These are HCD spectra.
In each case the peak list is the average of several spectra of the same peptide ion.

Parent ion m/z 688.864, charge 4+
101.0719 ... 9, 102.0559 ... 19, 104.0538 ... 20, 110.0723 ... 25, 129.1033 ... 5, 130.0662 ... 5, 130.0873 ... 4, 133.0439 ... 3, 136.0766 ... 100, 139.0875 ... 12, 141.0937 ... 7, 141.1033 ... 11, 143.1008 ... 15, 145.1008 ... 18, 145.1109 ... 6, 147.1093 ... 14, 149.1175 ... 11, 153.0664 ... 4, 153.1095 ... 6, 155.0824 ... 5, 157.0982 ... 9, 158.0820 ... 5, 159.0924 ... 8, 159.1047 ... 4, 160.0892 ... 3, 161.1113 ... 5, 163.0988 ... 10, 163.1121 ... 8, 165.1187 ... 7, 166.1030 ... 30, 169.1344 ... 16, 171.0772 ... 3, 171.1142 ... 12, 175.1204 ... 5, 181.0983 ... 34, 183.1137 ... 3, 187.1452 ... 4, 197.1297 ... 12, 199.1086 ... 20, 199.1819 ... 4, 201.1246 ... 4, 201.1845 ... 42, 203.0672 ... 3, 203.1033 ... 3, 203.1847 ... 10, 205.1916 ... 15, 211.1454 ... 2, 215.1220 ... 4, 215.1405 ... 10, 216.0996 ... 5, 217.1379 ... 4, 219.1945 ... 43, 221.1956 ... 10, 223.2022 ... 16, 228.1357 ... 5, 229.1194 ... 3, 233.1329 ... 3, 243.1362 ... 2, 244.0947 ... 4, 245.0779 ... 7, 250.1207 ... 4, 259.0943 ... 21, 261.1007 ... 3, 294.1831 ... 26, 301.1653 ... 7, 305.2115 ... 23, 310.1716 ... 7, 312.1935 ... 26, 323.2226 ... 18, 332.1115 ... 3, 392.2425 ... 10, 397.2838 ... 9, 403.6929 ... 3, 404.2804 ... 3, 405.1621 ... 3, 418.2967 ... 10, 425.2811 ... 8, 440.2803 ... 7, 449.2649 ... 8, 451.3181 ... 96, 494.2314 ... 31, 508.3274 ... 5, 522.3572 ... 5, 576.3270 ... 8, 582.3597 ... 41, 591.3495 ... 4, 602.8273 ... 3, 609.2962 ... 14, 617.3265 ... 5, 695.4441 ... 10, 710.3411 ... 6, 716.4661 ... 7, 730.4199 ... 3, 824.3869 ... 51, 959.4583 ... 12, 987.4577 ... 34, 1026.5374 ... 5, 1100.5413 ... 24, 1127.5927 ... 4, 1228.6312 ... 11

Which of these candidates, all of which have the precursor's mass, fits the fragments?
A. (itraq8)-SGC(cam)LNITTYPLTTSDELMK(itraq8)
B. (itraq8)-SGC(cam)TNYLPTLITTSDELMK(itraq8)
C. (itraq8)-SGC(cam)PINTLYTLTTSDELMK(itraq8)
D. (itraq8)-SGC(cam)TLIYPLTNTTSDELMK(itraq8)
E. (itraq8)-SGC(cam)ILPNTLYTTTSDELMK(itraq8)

B, i.e. (itraq8)-SGC(cam)TNYLPTLITTSDELMK(itraq8).

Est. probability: 99%
Fragment matches: imm Y = 136.0766, y1 = 451.3181, b5 = 824.3869, y2 = 582.3597, b6 = 987.4577, LPT internal = 312.1935, LPT-18 internal = 294.1831, b7 = 1100.5413, whole tag = 305.2115, imm M = 104.0538, imm E = 102.0559, b3 = 609.2962, a6 = 959.4583, y8 = 1228.6312, y3 = 695.4441, b1 = 392.2425, b2 = 449.2649, LPTL internal = 425.2811, b4 = 710.3411, y6 = 1026.5374, y7 = 1127.5927, SDE internal = 332.1115, TTSD internal = 405.1621, imm C(cam) = 133.0439